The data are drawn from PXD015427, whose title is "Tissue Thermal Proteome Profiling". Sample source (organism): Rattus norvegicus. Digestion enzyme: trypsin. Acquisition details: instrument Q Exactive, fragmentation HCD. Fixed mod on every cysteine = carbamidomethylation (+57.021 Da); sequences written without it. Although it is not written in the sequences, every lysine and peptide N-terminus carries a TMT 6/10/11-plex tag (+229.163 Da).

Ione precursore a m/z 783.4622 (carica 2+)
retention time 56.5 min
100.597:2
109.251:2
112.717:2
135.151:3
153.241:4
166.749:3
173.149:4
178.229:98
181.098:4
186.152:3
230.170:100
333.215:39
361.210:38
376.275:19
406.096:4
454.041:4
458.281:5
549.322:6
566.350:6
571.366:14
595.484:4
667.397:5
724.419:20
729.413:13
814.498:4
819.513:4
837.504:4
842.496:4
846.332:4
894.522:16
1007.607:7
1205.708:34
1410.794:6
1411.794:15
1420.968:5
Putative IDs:
1) MPTLGLGTW[+3.9949]K: fairly high, 90%
Modified residues: oxidation to kynurenine on W9
Elemental formula: C66[13C]8H122N14[15N]2O18S
Calculated mass: 1564.9053 Da
Precursor error: +2.9 ppm
Share of listed intensity explained: 62%
Bonds covered: 8 of 9
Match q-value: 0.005
Measured neutral mass: 1564.910 Da
Order taken from the database: P2-T3
Explained peaks: whole tag (230.170); a(1) (333.215); b(1) (361.210); y(1) (376.275); y(2)-NH3 (549.322); y(2) (566.350); y(3) (667.397); y(4) (724.419); b(5) (729.413); y(5) (837.504); b(6) (842.496); y(6) (894.522); y(7) (1007.607); y(9) (1205.708)